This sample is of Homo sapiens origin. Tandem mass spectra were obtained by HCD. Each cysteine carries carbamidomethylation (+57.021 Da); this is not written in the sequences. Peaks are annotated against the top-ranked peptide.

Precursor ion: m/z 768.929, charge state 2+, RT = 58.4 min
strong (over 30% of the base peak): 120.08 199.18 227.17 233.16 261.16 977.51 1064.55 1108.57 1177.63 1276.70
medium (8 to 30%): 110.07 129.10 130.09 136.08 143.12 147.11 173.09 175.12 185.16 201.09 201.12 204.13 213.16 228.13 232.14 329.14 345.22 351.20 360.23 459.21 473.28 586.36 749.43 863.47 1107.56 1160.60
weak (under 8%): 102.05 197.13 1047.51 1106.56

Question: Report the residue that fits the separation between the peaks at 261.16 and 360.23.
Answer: For a gap of 99.07, the match is valine (V), with residue mass 99.07.

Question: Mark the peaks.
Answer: 232.14 y2 +RG; 345.22 y3 +I; 473.28 y4 +Q; 586.36 y5 +L; 749.43 y6 +Y; 863.47 y7 +N; 977.51 y8 +N; 1064.55 y9 +S; 1177.63 y10 +L; 1276.70 y11 +V; 261.16 b2 +FI; 360.23 b3 +V; 1047.51 y9-NH3; 1160.60 y10-NH3; 233.16 a2; 185.16 internal IV-CO; 201.12 internal LS; 213.16 internal IV; 120.08 imm F; 136.08 imm Y

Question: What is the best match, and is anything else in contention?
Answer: FIVLSNNYLQIRG (confident)